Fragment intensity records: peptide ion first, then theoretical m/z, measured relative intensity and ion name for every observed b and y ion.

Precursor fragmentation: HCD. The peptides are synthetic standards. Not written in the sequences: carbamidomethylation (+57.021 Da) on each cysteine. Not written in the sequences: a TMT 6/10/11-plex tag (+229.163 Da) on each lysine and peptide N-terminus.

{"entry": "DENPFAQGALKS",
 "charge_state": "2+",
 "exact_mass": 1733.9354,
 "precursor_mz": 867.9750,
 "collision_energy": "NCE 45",
 "ions": [[345.197, 999, "b1"], [463.308, 250, "y2"], [474.240, 639, "b2"], [576.392, 130, "y3"], [588.283, 729, "b3"], [647.429, 60, "y4"], [685.335, 210, "b4"], [704.450, 140, "y5"], [832.404, 160, "b5"], [903.441, 70, "b6"], [903.546, 20, "y7"], [1031.500, 40, "b7"], [1050.615, 20, "y8"], [1088.521, 30, "b8"], [1147.667, 20, "y9"], [1159.558, 20, "b9"]]}

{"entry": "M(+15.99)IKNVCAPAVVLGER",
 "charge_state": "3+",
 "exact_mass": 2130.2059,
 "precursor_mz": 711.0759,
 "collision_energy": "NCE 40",
 "ions": [[175.119, 819, "y1"], [304.162, 20, "y2"], [361.183, 160, "y3"], [377.206, 80, "b1"], [420.751, 30, "y8^2"], [424.277, 30, "b3^2"], [474.267, 190, "y4"], [481.299, 120, "b4^2"], [530.833, 70, "b5^2"], [573.336, 230, "y5"], [610.848, 150, "b6^2"], [646.367, 170, "b7^2"], [672.404, 190, "y6"], [730.412, 160, "b9^2"], [743.441, 240, "y7"], [779.946, 70, "b10^2"], [821.469, 190, "y13^2"], [840.494, 999, "y8"], [878.011, 140, "y14^2"], [911.531, 420, "y9"], [1071.562, 559, "y10"], [1170.630, 150, "y11"], [1284.673, 240, "y12"], [1755.015, 100, "y14"]]}

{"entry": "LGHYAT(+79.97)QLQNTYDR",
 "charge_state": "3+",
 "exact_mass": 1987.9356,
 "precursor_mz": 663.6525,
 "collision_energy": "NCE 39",
 "ions": [[175.119, 420, "y1"], [269.171, 340, "b3^2"], [290.146, 50, "y2"], [343.254, 120, "b1"], [350.703, 260, "b4^2"], [386.221, 140, "b5^2"], [400.276, 360, "b2"], [453.209, 60, "y3"], [537.335, 999, "b3"], [554.257, 90, "y4"], [668.300, 230, "y5"], [700.398, 150, "b4"], [771.435, 60, "b5"], [796.358, 230, "y6"], [909.442, 170, "y7"], [1037.501, 60, "y8"]]}

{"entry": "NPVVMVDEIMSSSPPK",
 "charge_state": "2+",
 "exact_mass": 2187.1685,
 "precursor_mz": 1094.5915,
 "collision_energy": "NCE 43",
 "ions": [[344.213, 999, "b1"], [376.276, 709, "y1"], [441.266, 320, "b2"], [473.328, 480, "y2"], [540.334, 569, "b3"], [570.381, 739, "y3"], [639.403, 529, "b4"], [657.413, 160, "y4"], [744.445, 60, "y5"], [770.443, 290, "b5"], [831.477, 60, "y6"], [869.512, 80, "b6"], [962.518, 40, "y7"], [984.539, 130, "b7"], [1113.581, 150, "b8"], [1204.645, 30, "y9"], [1226.665, 40, "b9"], [1319.671, 20, "y10"]]}

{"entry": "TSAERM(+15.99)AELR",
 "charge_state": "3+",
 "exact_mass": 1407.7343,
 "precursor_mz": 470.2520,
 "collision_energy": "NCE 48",
 "ions": [[175.119, 819, "y1"], [288.203, 999, "y2"], [331.218, 190, "b1"], [387.719, 190, "b5^2"], [417.246, 130, "y3"], [418.250, 440, "b2"], [488.283, 310, "y4"], [489.287, 480, "b3"], [539.769, 10, "y9^2"], [618.330, 260, "b4"]]}

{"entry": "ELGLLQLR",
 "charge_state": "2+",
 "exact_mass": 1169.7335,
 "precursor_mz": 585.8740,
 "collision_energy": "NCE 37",
 "ions": [[175.119, 719, "y1"], [288.203, 80, "y2"], [359.213, 480, "b1"], [416.262, 40, "y3"], [472.297, 160, "b2"], [529.318, 360, "b3"], [642.402, 999, "b4"], [699.451, 280, "y6"], [755.486, 599, "b5"], [812.535, 440, "y7"], [883.545, 440, "b6"], [996.629, 120, "b7"]]}

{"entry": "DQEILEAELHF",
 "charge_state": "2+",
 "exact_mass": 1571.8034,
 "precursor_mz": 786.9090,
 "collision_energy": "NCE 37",
 "ions": [[166.086, 10, "y1"], [303.145, 939, "y2"], [345.197, 220, "b1"], [416.229, 100, "y3"], [473.256, 110, "b2"], [545.272, 20, "y4"], [602.298, 619, "b3"], [616.309, 50, "y5"], [704.370, 40, "b10^2"], [715.382, 939, "b4"], [745.352, 20, "y6"], [828.466, 549, "b5"], [957.509, 689, "b6"], [1028.546, 539, "b7"], [1157.589, 999, "b8"], [1270.673, 250, "b9"]]}